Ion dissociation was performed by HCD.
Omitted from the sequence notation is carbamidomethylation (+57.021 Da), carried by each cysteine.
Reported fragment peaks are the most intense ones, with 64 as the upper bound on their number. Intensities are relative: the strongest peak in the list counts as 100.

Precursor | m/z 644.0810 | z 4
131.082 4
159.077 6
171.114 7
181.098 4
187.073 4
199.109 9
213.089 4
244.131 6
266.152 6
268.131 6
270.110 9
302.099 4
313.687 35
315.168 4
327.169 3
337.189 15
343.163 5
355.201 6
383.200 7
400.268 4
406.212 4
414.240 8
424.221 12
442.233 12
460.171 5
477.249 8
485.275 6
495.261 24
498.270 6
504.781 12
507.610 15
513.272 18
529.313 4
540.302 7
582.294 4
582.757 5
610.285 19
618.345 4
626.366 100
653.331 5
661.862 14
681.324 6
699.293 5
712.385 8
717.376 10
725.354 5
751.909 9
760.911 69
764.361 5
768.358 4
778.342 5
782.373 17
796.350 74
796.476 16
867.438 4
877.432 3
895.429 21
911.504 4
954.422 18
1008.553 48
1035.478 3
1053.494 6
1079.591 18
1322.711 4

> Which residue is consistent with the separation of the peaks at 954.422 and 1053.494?
The step is 99.072; valine (V) has residue mass 99.068 and matches it.

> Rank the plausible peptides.
ASPPAASADADVPTSGVAPDGIPERPK (confidence 99%)

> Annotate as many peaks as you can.
a_2 (131.082), b_2 (159.077), int. VA (171.114), int. PT-H2O (181.098), int. AD (187.073), int. PT (199.109), int. PD (213.089), int. SGV (244.131), int. PPA (266.152), int. PDG (270.110), int. DAD (302.099), y_5++ (313.687), int. SGVA (315.168), int. PAAS (327.169), int. PPAA (337.189), int. PTSG (343.163), y_3 (400.268), b_5-H2O (406.212), b_5 (424.221), int. PTSGV (442.233), b_6-H2O (477.249), b_6 (495.261), y_9++ (504.781), y_15+++ (507.610), int. PTSGVA (513.272), y_4 (529.313), y_10++ (540.302), b_7 (582.294), y_12++ (618.345), y_5 (626.366), b_8 (653.331), y_13++ (661.862), y_14++ (712.385), y_15-H2O++ (751.909), y_15++ (760.911), b_9 (768.358), y_7 (796.476), y_8 (911.504), b_11 (954.422), y_9 (1008.553), b_12-H2O (1035.478), b_12 (1053.494), y_10 (1079.591), y_13 (1322.711)